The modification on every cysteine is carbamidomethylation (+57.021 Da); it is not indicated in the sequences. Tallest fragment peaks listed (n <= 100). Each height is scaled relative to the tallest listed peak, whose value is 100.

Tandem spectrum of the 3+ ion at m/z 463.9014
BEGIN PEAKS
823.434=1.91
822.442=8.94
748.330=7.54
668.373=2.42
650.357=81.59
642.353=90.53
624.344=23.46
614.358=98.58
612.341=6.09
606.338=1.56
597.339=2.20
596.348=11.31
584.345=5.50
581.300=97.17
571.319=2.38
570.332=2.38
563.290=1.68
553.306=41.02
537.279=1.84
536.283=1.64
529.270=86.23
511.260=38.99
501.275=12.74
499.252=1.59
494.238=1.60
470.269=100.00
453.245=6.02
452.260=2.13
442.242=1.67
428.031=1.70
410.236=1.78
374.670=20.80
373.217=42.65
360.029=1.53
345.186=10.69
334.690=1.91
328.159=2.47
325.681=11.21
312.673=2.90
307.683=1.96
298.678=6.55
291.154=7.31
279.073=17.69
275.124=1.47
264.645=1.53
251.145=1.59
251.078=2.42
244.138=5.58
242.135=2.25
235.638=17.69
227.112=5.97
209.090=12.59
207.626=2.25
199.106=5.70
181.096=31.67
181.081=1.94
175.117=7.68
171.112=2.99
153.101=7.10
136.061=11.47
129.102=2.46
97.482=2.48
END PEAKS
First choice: SRTPSLPT[Phospho]PPTR [0.99]
Modifications: phosphorylation on T8
Formula: C56H97N18O21P
Precursor error: +0.7 ppm
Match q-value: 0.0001
Observed mass: 1388.682 Da
Order not shown by the fragments: S1-R2, P7-T8, P10-T11
Peak identities:
int(TP-28)	171.11
y1	175.12
int(TP-18)	181.10
int(TP)	199.11
b2-17	227.11
y4^2+	235.64
b2	244.14
int(PT[Phospho]-28)	251.08
int(PT[Phospho])	279.07
b6-18^2+	312.67
y6-98^2+	325.68
b3-17	328.16
b3	345.19
y3	373.22
y6^2+	374.67
b4	442.24
y4-18	452.26
y4-17	453.25
y4	470.27
a5	501.28
b5-18	511.26
b5	529.27
y5-98	553.31
a6	614.36
b6-18	624.34
b6	642.35
y6-98	650.36
y6	748.33
b8-98	822.44

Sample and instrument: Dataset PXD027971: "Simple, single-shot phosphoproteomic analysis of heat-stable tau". Species listed for the study: Macaca mulatta and Rattus norvegicus. Enzyme: trypsin. Instrument used: Q Exactive.